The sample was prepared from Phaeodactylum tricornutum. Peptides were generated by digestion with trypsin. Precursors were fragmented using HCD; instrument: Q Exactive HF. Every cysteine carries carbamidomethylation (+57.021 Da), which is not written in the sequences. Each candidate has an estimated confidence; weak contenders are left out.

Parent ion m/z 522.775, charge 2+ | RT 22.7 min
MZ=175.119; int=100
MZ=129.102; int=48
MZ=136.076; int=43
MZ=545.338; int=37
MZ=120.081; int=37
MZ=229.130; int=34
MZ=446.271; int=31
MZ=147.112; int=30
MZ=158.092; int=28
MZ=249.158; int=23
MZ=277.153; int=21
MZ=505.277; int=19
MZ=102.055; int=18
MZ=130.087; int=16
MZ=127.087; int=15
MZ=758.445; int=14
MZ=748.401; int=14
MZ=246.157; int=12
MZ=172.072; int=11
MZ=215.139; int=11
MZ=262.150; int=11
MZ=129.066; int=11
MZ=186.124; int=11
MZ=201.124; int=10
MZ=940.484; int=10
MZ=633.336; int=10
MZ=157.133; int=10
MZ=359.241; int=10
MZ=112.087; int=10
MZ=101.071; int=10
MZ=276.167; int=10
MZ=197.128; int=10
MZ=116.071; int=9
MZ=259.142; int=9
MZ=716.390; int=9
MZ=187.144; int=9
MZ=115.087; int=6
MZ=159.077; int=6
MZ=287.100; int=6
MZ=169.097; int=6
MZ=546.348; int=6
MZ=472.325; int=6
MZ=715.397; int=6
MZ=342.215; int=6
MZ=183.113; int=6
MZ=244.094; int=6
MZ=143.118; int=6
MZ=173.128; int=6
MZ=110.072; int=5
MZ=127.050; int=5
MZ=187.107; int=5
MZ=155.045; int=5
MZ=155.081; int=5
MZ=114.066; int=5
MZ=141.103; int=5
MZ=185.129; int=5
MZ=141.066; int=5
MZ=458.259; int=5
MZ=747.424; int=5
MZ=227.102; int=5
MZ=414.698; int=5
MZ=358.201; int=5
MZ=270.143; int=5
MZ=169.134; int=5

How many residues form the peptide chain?
Its length is 10 residues.

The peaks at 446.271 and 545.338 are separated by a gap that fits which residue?
For a gap of 99.067, the match is valine (V), with residue mass 99.068.

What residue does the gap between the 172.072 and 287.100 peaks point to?
Measured gap 115.028 versus residue mass 115.027: a match to aspartate (D).

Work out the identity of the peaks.
112.09 -> imm R-NH3, 155.05 -> b2-NH3+, 158.09 -> y1-NH3+, 172.07 -> b2+, 175.12 -> y1+, 259.14 -> y2-NH3+, 276.17 -> y2+, 287.10 -> b3+, 446.27 -> y4+, 545.34 -> y5+, 758.45 -> y7+

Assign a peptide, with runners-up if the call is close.
NGDNVVGLTR
Est. probability: 0.99

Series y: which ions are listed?
y1, y2, y4, y5 and y7.

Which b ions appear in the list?
b2 and b3.